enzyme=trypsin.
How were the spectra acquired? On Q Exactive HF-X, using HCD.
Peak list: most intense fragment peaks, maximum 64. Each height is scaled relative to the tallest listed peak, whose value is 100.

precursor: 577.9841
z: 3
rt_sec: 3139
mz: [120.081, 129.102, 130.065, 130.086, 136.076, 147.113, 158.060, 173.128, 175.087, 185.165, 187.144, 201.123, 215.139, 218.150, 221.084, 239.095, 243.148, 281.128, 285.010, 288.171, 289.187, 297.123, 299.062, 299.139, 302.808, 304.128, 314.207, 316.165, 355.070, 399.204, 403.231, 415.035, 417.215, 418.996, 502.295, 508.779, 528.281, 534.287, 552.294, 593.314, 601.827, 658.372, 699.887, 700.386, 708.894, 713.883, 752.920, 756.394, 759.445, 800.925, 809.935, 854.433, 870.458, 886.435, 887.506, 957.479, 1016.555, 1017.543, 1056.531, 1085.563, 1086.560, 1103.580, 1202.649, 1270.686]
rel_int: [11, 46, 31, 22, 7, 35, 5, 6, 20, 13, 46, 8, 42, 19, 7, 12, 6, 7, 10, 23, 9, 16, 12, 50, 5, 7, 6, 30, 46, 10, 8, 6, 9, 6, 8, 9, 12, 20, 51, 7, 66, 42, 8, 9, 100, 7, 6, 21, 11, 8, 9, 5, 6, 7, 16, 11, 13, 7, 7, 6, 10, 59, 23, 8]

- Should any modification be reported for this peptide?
  Yes, report oxidation on W2.

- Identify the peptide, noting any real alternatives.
    LW(ox)TLVSEQTRVNAAK - 0.90

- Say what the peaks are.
  129.102 is y1-H2O | 130.086 is y1-NH3 | 147.113 is y1 | 187.144 is int. TL-CO | 201.123 is y2-NH3 | 215.139 is int. TL | 218.150 is y2 | 288.171 is a2 | 289.187 is y3 | 304.128 is int. W(ox)T | 314.207 is int. TLV | 316.165 is b2 | 399.204 is b3-H2O | 403.231 is y4 | 417.215 is b3 | 502.295 is y5 | 508.779 is y9²⁺ | 552.294 is y10²⁺ | 593.314 is y11-NH3²⁺ | 601.827 is y11²⁺ | 658.372 is y12²⁺ | 699.887 is y13-H2O²⁺ | 700.386 is y13-NH3²⁺ | 708.894 is y13²⁺ | 759.445 is y7 | 800.925 is y14-H2O²⁺ | 809.935 is y14²⁺ | 887.506 is y8 | 1016.555 is y9 | 1056.531 is b9-H2O | 1085.563 is y10-H2O | 1086.560 is y10-NH3 | 1103.580 is y10 | 1202.649 is y11

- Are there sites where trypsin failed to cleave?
  Cleavage did not occur after R10; the total is 1.

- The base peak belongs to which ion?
  m/z 708.894, ion y13²⁺, the last 13 residues (TLVSEQTRVNAAK), charge 2+.

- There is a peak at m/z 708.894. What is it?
  m/z 708.894 is due to y13²⁺, that is, the last 13 residues (TLVSEQTRVNAAK), charge 2+.

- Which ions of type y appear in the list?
  y1, y2, y3, y4, y5, y7, y8, y9, y10, y11, y12, y13 and y14.